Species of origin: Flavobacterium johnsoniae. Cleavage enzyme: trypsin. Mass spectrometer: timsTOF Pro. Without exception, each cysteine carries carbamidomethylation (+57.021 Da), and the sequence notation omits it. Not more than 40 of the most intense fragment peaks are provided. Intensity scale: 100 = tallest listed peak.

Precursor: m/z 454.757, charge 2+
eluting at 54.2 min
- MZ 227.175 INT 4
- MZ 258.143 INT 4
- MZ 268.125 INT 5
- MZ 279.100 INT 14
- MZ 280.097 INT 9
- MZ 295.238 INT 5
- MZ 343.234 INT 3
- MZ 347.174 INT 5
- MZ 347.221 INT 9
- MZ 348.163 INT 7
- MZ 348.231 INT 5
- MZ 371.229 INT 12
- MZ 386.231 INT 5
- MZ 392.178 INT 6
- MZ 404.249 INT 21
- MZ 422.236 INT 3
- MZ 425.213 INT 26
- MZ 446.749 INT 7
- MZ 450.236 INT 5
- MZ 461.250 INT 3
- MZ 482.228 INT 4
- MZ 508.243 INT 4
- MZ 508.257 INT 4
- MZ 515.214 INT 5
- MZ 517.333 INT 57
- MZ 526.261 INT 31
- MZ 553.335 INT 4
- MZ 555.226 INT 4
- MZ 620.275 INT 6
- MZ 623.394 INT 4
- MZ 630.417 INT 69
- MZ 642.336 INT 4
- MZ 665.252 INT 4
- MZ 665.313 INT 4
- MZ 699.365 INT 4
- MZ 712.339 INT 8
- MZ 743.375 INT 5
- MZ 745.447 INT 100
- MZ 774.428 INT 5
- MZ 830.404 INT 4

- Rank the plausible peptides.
  * YDIIGSIK: 0.99

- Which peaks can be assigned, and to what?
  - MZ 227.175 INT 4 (internal II)
- MZ 258.143 INT 4 (internal IGS)
- MZ 268.125 INT 5 (unassigned)
- MZ 279.100 INT 14 (b2)
- MZ 280.097 INT 9 (unassigned)
- MZ 295.238 INT 5 (unassigned)
- MZ 343.234 INT 3 (unassigned)
- MZ 347.174 INT 5 (unassigned)
- MZ 347.221 INT 9 (unassigned)
- MZ 348.163 INT 7 (unassigned)
- MZ 348.231 INT 5 (unassigned)
- MZ 371.229 INT 12 (internal IIGS)
- MZ 386.231 INT 5 (unassigned)
- MZ 392.178 INT 6 (b3)
- MZ 404.249 INT 21 (y4)
- MZ 422.236 INT 3 (unassigned)
- MZ 425.213 INT 26 (unassigned)
- MZ 446.749 INT 7 (unassigned)
- MZ 450.236 INT 5 (unassigned)
- MZ 461.250 INT 3 (unassigned)
- MZ 482.228 INT 4 (unassigned)
- MZ 508.243 INT 4 (unassigned)
- MZ 508.257 INT 4 (unassigned)
- MZ 515.214 INT 5 (unassigned)
- MZ 517.333 INT 57 (y5)
- MZ 526.261 INT 31 (unassigned)
- MZ 553.335 INT 4 (unassigned)
- MZ 555.226 INT 4 (unassigned)
- MZ 620.275 INT 6 (unassigned)
- MZ 623.394 INT 4 (unassigned)
- MZ 630.417 INT 69 (y6)
- MZ 642.336 INT 4 (unassigned)
- MZ 665.252 INT 4 (unassigned)
- MZ 665.313 INT 4 (unassigned)
- MZ 699.365 INT 4 (unassigned)
- MZ 712.339 INT 8 (unassigned)
- MZ 743.375 INT 5 (unassigned)
- MZ 745.447 INT 100 (y7)
- MZ 774.428 INT 5 (unassigned)
- MZ 830.404 INT 4 (unassigned)

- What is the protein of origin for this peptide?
  Cystathionine beta-synthase (SAMN05444388_11363, A0A1M5U9R4), residues 446 to 453 (other genes whose proteins hold it: 1).

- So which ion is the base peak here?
  m/z 745.447 is assigned as y7, that is, the last 7 residues (DIIGSIK), charge 1+.

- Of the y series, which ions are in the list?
  y4, y5, y6 and y7.

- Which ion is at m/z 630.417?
  What appears at m/z 630.417 is y6, namely the last 6 residues (IIGSIK), charge 1+.